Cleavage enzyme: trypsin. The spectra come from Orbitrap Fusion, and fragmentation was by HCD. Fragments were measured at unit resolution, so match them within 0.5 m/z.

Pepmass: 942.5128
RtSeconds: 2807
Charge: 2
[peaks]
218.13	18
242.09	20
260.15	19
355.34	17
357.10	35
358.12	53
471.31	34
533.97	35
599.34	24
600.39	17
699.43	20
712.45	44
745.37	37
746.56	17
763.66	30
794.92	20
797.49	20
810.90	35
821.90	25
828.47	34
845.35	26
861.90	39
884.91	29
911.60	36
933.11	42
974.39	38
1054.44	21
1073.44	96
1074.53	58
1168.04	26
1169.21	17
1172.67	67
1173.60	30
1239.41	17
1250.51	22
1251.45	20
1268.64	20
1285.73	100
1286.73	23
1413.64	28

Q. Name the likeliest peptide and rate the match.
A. IEDLQLVVNDKSQNLR
Certainty: 99%

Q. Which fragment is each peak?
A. 358.12: b3+; 471.31: b4+; 599.34: b5+; 712.45: b6+; 745.37: y6+; 746.56: y6+ 13C; 821.90: y14++; 933.11: p-H2O++; 974.39: y8+; 1073.44: y9+; 1074.53: y9+ 13C; 1172.67: y10+; 1173.60: y10+ 13C; 1250.51: b11-NH3+; 1251.45: b11-NH3+ 13C; 1268.64: y11-NH3+; 1285.73: y11+; 1286.73: y11+ 13C; 1413.64: y12+

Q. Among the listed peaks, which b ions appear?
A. b3, b4, b5 and b6.

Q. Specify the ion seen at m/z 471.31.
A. The m/z 471.31 peak is b4+, meaning the first 4 residues (IEDL), charge 1+.